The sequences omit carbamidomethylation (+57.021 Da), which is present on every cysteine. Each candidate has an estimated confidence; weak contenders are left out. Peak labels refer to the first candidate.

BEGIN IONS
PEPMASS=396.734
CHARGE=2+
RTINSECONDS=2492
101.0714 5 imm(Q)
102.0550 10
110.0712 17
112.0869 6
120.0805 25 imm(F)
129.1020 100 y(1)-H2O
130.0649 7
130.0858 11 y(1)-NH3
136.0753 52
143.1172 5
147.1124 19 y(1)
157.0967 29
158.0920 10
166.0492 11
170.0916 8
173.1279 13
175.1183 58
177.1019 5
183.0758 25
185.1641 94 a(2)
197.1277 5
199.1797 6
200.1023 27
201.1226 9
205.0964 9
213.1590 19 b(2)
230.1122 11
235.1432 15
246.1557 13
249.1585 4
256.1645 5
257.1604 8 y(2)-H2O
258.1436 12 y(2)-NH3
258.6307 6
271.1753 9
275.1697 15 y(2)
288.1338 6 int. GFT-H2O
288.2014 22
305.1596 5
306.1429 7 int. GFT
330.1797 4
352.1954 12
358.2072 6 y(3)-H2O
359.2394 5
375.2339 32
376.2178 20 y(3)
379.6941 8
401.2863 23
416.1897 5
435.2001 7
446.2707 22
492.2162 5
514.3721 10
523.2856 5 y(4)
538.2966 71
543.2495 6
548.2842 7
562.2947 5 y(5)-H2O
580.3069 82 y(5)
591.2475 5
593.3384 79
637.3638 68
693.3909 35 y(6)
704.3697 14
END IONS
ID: VLGFTQK
Reliability: confident
Modified residues: none
Molecular formula: C37H61N9O10
Calculated monoisotopic mass: 791.4541 Da
Matched intensity: 38%
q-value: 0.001
Precursor neutral mass: 791.453 Da
Stretches of unproven order: none

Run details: The material is from Marchantia polymorpha. Conditions of this sample: run type: fraction series; material: thallus with rhizoids; pooled conditions: Tak-1, Tak-2, Mpfer-1, Mpmri-1; extract: strong cation exchange fractionation; fraction: SCX fraction 8. The protein sample was treated with trypsin for digestion. Spectra from Q Exactive Plus, fragmentation method HCD.